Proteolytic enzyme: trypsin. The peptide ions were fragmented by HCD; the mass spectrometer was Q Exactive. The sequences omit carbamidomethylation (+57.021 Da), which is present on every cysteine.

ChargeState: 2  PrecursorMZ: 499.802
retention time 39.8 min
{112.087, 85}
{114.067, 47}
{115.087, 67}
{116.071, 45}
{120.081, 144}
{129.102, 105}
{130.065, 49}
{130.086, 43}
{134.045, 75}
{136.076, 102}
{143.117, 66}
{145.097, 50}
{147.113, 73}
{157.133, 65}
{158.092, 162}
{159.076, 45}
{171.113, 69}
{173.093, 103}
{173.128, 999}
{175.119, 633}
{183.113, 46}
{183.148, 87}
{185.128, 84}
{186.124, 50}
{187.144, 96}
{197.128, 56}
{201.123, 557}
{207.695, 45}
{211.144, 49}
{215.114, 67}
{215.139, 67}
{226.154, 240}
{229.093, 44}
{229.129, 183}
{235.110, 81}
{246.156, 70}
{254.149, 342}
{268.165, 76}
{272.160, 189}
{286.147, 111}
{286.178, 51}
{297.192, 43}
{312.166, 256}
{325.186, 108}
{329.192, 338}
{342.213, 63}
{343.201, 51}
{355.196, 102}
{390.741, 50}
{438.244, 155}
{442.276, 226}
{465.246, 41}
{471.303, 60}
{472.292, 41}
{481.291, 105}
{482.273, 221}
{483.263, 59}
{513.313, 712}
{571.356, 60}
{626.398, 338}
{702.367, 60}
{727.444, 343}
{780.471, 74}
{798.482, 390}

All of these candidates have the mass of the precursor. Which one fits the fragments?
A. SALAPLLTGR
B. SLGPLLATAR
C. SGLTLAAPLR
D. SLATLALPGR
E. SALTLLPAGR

Best fit: D

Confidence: firm
Peak labels:
m/z 173.128: a(2)
m/z 513.313: y(5)
m/z 175.119: y(1)
m/z 201.123: b(2)
m/z 798.482: y(8)
m/z 727.444: y(7)
m/z 254.149: b(3)-H2O
m/z 329.192: y(3)
m/z 626.398: y(6)
m/z 312.166: y(3)-NH3
m/z 442.276: y(4)
m/z 272.160: b(3)
m/z 158.092: y(1)-NH3
m/z 173.093: int(AT)
m/z 355.196: b(4)-H2O
m/z 187.144: int(TL-CO)
m/z 183.148: int(LP-CO)
m/z 112.087: imm. R-NH3
m/z 185.128: int(LA)
m/z 268.165: int(LPG)
m/z 780.471: y(8)-H2O
m/z 215.139: int(TL)
m/z 215.114: y(2)-NH3
m/z 157.133: int(LA-CO)
m/z 197.128: int(TL-H2O)
m/z 286.178: int(LAT)
m/z 390.741: y(8)-H2O++
m/z 145.097: int(AT-CO)
m/z 211.144: int(LP)
m/z 183.113: b(2)-H2O